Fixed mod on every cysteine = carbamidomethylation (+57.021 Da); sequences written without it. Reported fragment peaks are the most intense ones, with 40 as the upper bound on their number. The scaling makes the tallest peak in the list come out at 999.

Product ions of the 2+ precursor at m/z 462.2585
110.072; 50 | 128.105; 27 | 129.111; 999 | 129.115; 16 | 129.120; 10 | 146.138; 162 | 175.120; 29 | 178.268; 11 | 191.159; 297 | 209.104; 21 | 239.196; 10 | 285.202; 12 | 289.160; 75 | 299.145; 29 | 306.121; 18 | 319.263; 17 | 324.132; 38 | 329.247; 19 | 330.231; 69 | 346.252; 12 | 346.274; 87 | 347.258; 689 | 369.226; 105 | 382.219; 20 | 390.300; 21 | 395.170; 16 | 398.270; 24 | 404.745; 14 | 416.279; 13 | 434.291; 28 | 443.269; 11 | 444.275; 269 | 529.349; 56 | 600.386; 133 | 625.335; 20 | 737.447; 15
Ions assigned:
110.07 imm(H)
129.12 imm(R)
175.12 y1
306.12 b3-H2O
324.13 b3
369.23 y6²⁺
395.17 b4
404.75 y7²⁺
529.35 y4
600.39 y5
737.45 y6
Ranked matches:
  DAHALQLR 0.90
Elemental formula: C39H66N14O12
Calculated monoisotopic mass: 922.4985 Da
Error: +4.3 ppm
Matched intensity: 14%
Bond coverage: 5 of 7
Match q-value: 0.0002
Protein: Hypothetical conserved protein (RHE_CH03207, Q2K5B4)
Location: 144-151
Measured neutral mass: 922.502 Da

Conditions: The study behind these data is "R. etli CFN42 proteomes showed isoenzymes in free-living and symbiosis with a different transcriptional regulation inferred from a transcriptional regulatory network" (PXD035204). Source organism: Rhizobium etli CFN 42. Experimental condition: strain: CFN42; material: bacteroids from root nodules; setting: symbiosis with Phaseolus vulgaris; time: 18 days post-inoculation. Proteins were subjected to digestion with trypsin. Note that the data were acquired on LTQ with HCD fragmentation.